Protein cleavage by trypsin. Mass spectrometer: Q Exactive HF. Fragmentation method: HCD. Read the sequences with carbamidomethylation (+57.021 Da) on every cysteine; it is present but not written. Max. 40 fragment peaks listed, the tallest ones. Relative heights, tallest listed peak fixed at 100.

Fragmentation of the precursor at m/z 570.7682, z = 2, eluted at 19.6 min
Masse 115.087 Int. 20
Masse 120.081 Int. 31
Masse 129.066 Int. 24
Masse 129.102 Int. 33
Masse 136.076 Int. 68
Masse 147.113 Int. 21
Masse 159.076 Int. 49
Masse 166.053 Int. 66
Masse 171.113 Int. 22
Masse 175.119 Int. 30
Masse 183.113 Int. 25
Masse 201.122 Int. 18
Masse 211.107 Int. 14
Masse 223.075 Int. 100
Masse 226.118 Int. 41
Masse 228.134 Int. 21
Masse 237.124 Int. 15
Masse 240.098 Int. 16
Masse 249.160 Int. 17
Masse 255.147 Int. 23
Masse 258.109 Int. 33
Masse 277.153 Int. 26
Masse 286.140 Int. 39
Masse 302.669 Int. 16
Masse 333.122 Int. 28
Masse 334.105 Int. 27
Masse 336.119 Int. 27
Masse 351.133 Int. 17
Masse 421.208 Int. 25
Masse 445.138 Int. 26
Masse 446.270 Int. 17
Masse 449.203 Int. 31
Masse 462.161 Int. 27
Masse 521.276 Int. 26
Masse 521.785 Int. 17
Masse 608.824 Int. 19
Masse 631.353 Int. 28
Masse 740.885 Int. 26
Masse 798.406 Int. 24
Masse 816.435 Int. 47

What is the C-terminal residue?
Residue: methionine (M).

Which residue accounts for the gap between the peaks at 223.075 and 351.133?
Measured gap 128.058 versus residue mass 128.059: a match to glutamine (Q).

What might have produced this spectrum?
LGDYLVEQGM(ox)
Confidence: 0.99

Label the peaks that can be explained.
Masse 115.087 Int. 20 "n/a"
Masse 120.081 Int. 31 "n/a"
Masse 129.066 Int. 24 "n/a"
Masse 129.102 Int. 33 "n/a"
Masse 136.076 Int. 68 "immonium Y"
Masse 147.113 Int. 21 "n/a"
Masse 159.076 Int. 49 "y2-CH4SO"
Masse 166.053 Int. 66 "y1"
Masse 171.113 Int. 22 "b2"
Masse 175.119 Int. 30 "n/a"
Masse 183.113 Int. 25 "n/a"
Masse 201.122 Int. 18 "n/a"
Masse 211.107 Int. 14 "n/a"
Masse 223.075 Int. 100 "y2"
Masse 226.118 Int. 41 "n/a"
Masse 228.134 Int. 21 "n/a"
Masse 237.124 Int. 15 "n/a"
Masse 240.098 Int. 16 "n/a"
Masse 249.160 Int. 17 "n/a"
Masse 255.147 Int. 23 "n/a"
Masse 258.109 Int. 33 "n/a"
Masse 277.153 Int. 26 "n/a"
Masse 286.140 Int. 39 "b3"
Masse 302.669 Int. 16 "n/a"
Masse 333.122 Int. 28 "y3-H2O"
Masse 334.105 Int. 27 "y3-NH3"
Masse 336.119 Int. 27 "GDY internal"
Masse 351.133 Int. 17 "y3"
Masse 421.208 Int. 25 "a4"
Masse 445.138 Int. 26 "n/a"
Masse 446.270 Int. 17 "n/a"
Masse 449.203 Int. 31 "b4"
Masse 462.161 Int. 27 "y4-H2O"
Masse 521.276 Int. 26 "n/a"
Masse 521.785 Int. 17 "n/a"
Masse 608.824 Int. 19 "n/a"
Masse 631.353 Int. 28 "n/a"
Masse 740.885 Int. 26 "n/a"
Masse 798.406 Int. 24 "n/a"
Masse 816.435 Int. 47 "n/a"

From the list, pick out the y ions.
y1, y2 and y3.